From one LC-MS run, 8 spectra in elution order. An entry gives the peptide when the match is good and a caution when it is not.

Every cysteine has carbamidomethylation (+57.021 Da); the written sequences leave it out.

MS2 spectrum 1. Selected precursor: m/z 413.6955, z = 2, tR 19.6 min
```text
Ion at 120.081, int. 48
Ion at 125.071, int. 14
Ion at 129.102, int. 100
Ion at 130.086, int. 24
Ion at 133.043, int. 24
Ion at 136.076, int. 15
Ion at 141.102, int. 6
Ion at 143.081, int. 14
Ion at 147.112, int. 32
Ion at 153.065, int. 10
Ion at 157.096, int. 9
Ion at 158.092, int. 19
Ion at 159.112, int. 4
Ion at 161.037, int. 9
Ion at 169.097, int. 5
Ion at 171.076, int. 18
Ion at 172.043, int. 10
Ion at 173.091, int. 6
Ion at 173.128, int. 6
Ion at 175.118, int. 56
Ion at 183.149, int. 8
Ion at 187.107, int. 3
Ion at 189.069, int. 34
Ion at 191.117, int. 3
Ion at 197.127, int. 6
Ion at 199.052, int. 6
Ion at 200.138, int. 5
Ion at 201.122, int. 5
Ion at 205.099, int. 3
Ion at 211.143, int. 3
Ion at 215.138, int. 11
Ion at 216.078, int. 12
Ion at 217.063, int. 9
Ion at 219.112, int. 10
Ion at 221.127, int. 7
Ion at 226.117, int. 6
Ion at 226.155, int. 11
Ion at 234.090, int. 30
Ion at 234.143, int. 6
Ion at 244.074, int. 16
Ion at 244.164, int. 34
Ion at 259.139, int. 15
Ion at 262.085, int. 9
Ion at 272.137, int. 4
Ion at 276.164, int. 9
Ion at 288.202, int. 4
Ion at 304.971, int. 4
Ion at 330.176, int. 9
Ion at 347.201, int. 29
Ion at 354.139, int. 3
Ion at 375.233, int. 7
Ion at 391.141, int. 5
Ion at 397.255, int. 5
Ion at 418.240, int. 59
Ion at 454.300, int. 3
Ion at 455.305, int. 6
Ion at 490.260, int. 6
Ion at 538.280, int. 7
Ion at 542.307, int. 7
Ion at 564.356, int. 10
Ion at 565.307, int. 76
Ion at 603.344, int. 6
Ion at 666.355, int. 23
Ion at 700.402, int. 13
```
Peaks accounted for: y1 = 175.118 | y2 = 276.164 | y3 = 347.201 | y4 = 418.240 | y5 = 565.307 | y6 = 666.355 | b2 = 262.085 | y1-NH3 = 158.092 | y2-NH3 = 259.139 | y3-NH3 = 330.176 | b2-H2O = 244.074 | b3-H2O = 391.141 | a1 = 133.043 | a2 = 234.090 | int AA = 143.081 | int AT = 173.091 | int FA-CO = 191.117 | int FA = 219.112 | imm(F) = 120.081
Top candidate: CTFAATR 0.99

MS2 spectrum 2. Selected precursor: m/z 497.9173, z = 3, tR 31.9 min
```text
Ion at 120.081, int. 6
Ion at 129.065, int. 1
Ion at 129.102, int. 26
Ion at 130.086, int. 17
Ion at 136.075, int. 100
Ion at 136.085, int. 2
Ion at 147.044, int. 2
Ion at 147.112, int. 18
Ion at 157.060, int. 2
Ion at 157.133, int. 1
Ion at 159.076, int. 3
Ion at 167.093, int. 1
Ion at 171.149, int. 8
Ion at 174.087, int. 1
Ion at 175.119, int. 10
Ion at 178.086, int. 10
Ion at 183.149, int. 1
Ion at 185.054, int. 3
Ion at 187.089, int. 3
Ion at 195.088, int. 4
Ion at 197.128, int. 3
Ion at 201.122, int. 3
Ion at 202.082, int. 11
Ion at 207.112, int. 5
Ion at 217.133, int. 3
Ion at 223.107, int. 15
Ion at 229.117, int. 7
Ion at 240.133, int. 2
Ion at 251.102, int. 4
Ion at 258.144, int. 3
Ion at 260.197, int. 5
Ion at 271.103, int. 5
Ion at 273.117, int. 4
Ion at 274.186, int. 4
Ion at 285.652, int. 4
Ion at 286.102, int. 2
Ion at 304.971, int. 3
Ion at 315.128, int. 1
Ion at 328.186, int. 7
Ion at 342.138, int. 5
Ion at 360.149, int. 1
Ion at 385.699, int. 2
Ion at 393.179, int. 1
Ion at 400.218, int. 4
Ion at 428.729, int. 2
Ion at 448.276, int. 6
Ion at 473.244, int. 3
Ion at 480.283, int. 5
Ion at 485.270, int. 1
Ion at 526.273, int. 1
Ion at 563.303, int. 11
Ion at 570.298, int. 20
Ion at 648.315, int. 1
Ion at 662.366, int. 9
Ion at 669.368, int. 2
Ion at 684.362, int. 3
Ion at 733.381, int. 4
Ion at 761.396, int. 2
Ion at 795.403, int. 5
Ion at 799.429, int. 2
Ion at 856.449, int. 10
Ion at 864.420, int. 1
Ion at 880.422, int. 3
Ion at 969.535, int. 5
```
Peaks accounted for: y1 = 147.112 | y2 = 260.197 | y4 = 448.276 | y5 = 563.303 | y6 = 662.366 | y7 = 799.429 | y7^2 = 400.218 | y8 = 856.449 | y8^2 = 428.729 | y9 = 969.535 | y9^2 = 485.270 | b2 = 251.102 | y1-H2O = 129.102 | y1-NH3 = 130.086 | a2 = 223.107 | int SA = 159.076 | int GH-CO = 167.093 | int SN-CO = 174.087 | int GH = 195.088 | int SN = 202.082 | int NSA = 273.117 | int SNSA = 360.149 | imm(Y) = 136.075
Top candidate: YSNSALGHVN(deam)STIK 0.99

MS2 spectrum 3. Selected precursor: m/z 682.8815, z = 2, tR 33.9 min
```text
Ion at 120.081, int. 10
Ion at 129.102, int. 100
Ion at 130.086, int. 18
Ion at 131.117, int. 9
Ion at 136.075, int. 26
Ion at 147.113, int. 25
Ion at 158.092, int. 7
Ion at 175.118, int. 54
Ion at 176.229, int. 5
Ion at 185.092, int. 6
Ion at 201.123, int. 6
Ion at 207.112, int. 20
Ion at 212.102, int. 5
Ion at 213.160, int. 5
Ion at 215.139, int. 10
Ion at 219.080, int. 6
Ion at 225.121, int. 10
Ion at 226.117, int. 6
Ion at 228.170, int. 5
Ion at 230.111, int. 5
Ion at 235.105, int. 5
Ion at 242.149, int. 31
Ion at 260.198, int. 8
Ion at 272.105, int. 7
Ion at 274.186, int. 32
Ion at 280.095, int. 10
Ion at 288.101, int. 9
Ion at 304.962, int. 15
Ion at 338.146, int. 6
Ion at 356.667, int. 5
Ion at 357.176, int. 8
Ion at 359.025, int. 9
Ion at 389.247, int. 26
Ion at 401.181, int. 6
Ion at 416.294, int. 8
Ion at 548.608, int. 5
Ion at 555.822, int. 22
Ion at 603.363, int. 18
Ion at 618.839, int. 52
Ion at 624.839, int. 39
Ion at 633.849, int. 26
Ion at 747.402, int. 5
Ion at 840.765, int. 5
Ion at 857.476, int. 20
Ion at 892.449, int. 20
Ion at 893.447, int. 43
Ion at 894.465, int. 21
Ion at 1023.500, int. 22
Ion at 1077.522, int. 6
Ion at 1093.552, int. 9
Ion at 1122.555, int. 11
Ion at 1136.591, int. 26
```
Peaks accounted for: y1 = 175.118 | y3 = 416.294 | y6 = 747.402 | y7 = 894.465 | y8 = 1023.500 | y9 = 1136.591 | b2 = 228.170 | y1-NH3 = 158.092 | imm(F) = 120.081
Top candidate: KVIEFSEDKIR as its M+1 isotope 0.99

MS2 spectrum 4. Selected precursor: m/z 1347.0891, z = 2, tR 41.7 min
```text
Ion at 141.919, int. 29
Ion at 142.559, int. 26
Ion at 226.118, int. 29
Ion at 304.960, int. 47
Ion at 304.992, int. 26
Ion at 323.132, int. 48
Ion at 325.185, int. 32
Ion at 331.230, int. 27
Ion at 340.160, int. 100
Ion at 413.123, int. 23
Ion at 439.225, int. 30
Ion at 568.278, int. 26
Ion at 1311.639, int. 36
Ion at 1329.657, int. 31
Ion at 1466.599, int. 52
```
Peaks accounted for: y13 = 1466.599 | b3 = 340.160 | b4 = 439.225 | b3-NH3 = 323.132 | int PQ = 226.118 | int PQV = 325.185
Top candidate: NPQVASTWNEVNTNSNTQCGSNNR as its M+1 isotope 0.60

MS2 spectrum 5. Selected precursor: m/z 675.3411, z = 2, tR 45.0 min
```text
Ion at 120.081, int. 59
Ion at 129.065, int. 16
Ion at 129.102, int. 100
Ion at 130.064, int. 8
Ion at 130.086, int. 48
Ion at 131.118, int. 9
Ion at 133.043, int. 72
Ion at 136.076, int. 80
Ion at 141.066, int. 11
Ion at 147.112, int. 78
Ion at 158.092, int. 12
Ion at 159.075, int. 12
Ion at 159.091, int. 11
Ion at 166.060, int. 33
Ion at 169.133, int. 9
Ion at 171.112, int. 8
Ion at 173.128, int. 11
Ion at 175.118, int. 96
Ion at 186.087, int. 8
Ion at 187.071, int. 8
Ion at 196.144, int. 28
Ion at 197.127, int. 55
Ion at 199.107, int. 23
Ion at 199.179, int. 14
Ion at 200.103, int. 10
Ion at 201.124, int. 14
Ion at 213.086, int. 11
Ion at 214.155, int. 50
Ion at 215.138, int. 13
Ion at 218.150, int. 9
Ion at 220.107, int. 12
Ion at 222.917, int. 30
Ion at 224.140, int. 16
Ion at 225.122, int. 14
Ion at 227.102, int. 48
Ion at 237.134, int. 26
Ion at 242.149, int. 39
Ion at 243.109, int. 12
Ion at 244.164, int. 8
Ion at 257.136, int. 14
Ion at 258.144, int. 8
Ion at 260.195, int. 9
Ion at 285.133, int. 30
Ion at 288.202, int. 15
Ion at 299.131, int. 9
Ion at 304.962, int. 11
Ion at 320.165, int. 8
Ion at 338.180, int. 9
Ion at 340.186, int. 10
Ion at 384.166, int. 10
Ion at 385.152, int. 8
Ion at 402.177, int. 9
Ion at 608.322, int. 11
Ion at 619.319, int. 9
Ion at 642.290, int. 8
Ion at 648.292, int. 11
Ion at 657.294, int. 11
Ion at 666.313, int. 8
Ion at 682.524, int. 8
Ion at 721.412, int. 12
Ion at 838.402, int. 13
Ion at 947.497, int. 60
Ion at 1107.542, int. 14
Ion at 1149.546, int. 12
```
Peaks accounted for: y1 = 147.112 | y2 = 260.195 | y6 = 608.322 | y7 = 721.412 | y9 = 947.497 | y10 = 1107.542 | b2 = 242.149 | b3 = 402.177 | y1-H2O = 129.102 | y1-NH3 = 130.086 | b2-H2O = 224.140 | b2-NH3 = 225.122 | b3-H2O = 384.166 | b3-NH3 = 385.152 | a2 = 214.155 | int PEL = 340.186 | imm(C(cam)) = 133.043
Top candidate: QLCPELSSSSLK as its M+1 isotope 0.99

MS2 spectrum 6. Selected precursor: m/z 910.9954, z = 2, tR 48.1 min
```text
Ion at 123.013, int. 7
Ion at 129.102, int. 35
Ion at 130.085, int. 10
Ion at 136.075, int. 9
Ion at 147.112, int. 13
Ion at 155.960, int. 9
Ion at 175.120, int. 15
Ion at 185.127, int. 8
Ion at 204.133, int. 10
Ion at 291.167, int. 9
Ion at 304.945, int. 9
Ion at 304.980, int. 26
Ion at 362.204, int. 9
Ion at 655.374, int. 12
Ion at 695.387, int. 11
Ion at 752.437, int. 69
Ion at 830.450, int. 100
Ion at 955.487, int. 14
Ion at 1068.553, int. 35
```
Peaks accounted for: y1 = 147.112 | y2 = 204.133 | y3 = 291.167 | y4 = 362.204 | y7 = 655.374 | y8 = 752.437 | b9 = 955.487 | b10 = 1068.553 | y1-H2O = 129.102 | y1-NH3 = 130.085
Top candidate: KGNIINEADIPPPVASGK as its M+1 isotope 0.90

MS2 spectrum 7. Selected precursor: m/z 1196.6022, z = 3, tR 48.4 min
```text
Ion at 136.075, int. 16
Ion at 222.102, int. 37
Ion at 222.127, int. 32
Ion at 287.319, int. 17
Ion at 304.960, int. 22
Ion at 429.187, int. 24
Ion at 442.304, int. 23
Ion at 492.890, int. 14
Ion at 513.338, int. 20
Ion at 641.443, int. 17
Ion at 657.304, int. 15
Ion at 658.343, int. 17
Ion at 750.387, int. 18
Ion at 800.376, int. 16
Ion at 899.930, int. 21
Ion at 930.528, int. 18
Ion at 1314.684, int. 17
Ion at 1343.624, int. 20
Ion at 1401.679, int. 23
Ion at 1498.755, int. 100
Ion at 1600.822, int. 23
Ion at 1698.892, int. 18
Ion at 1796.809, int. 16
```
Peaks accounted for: y4 = 442.304 | y5 = 513.338 | y6 = 641.443 | y9 = 930.528 | y13 = 1314.684 | y15 = 1498.755 | y17 = 1698.892 | b3 = 429.187 | b5 = 657.304 | b12 = 1343.624 | b15-NH3^2 = 800.376 | b17-H2O^2 = 899.930 | imm(Y) = 136.075
Top candidate: YQHLDKTEEGAASVSSLAVTPSPATDSSDKAPVVK as its M+2 isotope 0.90

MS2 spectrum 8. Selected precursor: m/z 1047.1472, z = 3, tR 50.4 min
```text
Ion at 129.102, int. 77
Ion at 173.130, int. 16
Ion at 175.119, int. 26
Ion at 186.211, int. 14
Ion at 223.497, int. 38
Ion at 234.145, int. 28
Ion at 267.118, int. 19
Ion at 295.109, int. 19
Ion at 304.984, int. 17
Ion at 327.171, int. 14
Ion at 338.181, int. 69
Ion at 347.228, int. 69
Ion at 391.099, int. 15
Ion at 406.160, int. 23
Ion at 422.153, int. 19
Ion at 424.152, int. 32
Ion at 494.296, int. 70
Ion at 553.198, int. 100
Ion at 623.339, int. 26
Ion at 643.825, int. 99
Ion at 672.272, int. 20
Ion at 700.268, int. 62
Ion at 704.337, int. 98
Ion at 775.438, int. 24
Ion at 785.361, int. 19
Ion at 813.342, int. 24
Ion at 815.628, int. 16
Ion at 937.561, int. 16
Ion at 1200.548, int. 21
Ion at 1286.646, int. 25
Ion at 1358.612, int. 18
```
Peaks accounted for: y1 = 175.119 | y6 = 704.337 | y11 = 1286.646 | y11^2 = 643.825 | b3 = 338.181 | b11 = 1200.548 | a2 = 173.130
Top candidate: TVHSSNLPFCGSSHEPDPTLRDPEAMTR as its M+1 isotope 0.60

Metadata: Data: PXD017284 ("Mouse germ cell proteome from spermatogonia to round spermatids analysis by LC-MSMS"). This one is from Mus musculus. Recorded for this sample: material: male germ cells; fraction: fraction 2. The digestion used trypsin. Instrument used: Q Exactive HF. Fragmentation used: HCD.